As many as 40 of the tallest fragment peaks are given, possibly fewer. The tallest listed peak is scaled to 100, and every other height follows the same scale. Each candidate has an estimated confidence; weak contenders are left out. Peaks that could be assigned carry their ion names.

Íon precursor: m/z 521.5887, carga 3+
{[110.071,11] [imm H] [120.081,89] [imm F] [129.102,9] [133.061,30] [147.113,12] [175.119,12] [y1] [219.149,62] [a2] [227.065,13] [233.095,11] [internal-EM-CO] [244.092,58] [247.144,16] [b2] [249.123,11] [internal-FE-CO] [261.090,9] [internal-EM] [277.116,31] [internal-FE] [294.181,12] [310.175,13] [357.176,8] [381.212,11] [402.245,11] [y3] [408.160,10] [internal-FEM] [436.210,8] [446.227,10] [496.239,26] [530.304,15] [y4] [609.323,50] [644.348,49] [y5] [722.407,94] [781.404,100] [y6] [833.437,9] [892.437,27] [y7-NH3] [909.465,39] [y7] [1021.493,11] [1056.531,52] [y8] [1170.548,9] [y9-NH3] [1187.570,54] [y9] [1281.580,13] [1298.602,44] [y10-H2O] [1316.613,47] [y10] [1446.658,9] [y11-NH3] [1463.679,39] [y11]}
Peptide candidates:
* VFEMFQHNQLNR (prob. 99%)
Precursor error: -1.1 ppm; Explained intensity: 66%; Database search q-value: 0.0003; Observed mass: 1561.744 Da

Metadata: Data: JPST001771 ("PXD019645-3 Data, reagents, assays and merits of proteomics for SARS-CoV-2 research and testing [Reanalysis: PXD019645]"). Sample details: material: cells. Cleaved with trypsin. The measurements were made on Orbitrap Fusion Lumos.